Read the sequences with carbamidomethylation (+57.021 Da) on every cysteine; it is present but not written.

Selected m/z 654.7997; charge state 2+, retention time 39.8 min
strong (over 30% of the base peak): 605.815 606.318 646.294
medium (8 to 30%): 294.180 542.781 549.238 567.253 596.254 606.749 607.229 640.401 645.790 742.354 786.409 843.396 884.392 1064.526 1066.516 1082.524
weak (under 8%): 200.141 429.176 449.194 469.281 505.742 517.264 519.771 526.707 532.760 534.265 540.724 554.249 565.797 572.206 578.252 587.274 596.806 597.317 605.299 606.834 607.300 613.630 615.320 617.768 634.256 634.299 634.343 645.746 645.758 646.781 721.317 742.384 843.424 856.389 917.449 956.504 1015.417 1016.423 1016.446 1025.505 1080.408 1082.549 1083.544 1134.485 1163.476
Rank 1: KGS(+79.97)LTPGYMFK
Confidence: 85%
Other possibilities: KGSLT(+79.97)PGYMFK, 10%
Theoretical neutral mass: 1307.5985 Da; Precursor mass error: -10.4 ppm; Share of listed intensity explained: 64%; Backbone bonds with an ion: 6 of 10; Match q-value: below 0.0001; Protein match: Kalirin (KALRN, O60229); Position in protein: 2162-2172; Residues whose order the peaks leave open: K1-S3, P6-G7, F10-K11
Annotated peaks, assuming the first: 606.318 is parent-H3PO4^2 M+1 | 605.815 is parent-H3PO4^2 | 646.294 is parent-NH3^2 | 742.354 is y6 | 294.180 is y2 | 884.392 is b8 | 786.409 is b8-H3PO4 | 843.396 is y7 | 549.238 is b5-H2O | 567.253 is b5 | 645.790 is parent-H2O^2 | 596.254 is int. PGYMF | 1064.526 is b10-H3PO4 | 1082.524 is y10-H3PO4 | 469.281 is b5-H3PO4 | 1025.505 is y9-H3PO4 | 1016.423 is b9 M+1 | 956.504 is y8 | 1015.417 is b9 | 917.449 is b9-H3PO4 | 532.760 is b10-H3PO4^2 | 721.317 is b7 | 856.389 is a8 | 1163.476 is y10-NH3

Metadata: Sample species: Homo sapiens. Proteins were proteolysed with trypsin. Mass spectrometer: autoflex.